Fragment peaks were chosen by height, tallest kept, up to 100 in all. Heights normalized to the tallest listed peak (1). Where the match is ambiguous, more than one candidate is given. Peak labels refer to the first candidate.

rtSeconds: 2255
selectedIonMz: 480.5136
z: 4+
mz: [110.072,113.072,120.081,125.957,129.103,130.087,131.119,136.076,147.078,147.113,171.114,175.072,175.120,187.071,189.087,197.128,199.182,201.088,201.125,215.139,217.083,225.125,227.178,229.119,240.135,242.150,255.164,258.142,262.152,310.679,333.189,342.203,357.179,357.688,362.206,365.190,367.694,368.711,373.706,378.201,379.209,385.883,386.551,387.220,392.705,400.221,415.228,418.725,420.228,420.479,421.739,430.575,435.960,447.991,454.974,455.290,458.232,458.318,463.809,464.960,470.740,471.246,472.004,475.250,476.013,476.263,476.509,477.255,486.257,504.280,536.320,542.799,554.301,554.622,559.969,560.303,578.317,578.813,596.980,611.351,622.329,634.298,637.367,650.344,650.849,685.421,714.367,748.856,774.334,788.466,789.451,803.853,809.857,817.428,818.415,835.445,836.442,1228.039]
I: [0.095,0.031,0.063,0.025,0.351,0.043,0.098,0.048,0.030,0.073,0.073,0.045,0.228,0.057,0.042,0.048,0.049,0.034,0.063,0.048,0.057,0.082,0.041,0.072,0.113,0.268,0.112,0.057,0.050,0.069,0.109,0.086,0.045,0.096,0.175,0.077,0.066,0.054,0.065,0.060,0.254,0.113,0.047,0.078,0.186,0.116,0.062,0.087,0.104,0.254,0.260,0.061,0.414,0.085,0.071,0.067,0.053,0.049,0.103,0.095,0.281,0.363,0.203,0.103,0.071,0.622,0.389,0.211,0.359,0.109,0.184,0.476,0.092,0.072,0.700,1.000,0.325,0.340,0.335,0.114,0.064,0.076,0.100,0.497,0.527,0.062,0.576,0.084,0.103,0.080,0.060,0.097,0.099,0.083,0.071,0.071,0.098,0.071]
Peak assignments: y1 = 175.12 | y2 = 262.15 | y3 = 333.19 | y6 = 714.37 | y6++ = 357.69 | y7++ = 421.74 | y8++ = 486.26 | y9++ = 542.80 | y9+++ = 362.21 | y10++ = 578.32 | y10+++ = 385.88 | y12++ = 650.34 | y15+++ = 559.97 | y15++++ = 420.23 | b2 = 242.15 | b3 = 379.21 | b5++ = 310.68 | b8 = 835.45 | y8-H2O++ = 477.26 | b2-NH3 = 225.13 | b7-H2O++ = 373.71 | b8-H2O = 817.43 | b8-NH3 = 818.42 | parent-H2O++++ = 476.01 | parent-NH3++++ = 476.26 | Imm-H = 110.07 | Imm-F = 120.08 | y15+++ isotope = 560.30 | y10++ isotope = 578.81 | y12++ isotope = 650.85
Candidate: LQHLQGSALQ[Deamidated]KPFHASR 0.99
Chemical formula: C85H135N27O24
Explained intensity: 53%
Source protein: Coiled-coil domain-containing protein 22 (CCDC22, O60826)
Protein positions: 152-168
Measured neutral mass: 1918.025 Da

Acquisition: The material is from Homo sapiens. Protease: trypsin. Fragmentation technique: HCD.